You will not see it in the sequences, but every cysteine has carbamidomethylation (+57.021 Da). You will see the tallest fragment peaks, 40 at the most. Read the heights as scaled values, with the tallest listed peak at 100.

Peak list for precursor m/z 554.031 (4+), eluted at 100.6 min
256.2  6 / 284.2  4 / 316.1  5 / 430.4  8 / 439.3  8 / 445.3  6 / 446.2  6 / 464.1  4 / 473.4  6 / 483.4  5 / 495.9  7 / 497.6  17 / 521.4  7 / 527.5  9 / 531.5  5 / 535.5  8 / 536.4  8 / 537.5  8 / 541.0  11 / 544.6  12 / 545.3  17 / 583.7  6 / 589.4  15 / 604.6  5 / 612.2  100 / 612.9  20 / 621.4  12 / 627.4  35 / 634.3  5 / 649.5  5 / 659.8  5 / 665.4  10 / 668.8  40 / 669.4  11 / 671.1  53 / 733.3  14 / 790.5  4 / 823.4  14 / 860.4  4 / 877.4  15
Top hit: DSMNWNEITQGIEHIPGK[Label:13C(6)15N(2)]K[Label:13C(6)15N(2)]
ID confidence: confident, 99%
Lower-ranked matches: none
Elemental formula: C83[13C]12H149N23[15N]4O31S
Backbone bonds with an ion: 9 of 18
From protein: Putative lipid kinase NWMN_0695 (NWMN_0695, A6QF35)
Position in protein: 247-265
Organism: Staphylococcus aureus
Measured neutral mass: 2212.095 Da
Fragment ions:
m/z 445.3: y4
m/z 497.6: y9(2+)
m/z 612.2: y11(2+) +TQ
m/z 668.8: y12(2+) +I
m/z 733.3: y13(2+) +E
m/z 790.5: y14(2+) +N
m/z 527.5: y14(3+)
m/z 589.4: y15(3+) +W
m/z 627.4: y16(3+) +N
m/z 671.1: y17(3+) +M
m/z 634.3: b5
m/z 877.4: b7 +NE
m/z 439.3: b7(2+)
m/z 316.1: b3-H2O
m/z 537.5: b9-H2O(2+)

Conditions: The specimen is from Staphylococcus aureus subsp. aureus str. Newman. The sample was digested using trypsin. MS2 fragmentation method: CID. Expect fragment mass errors of up to 0.5 m/z.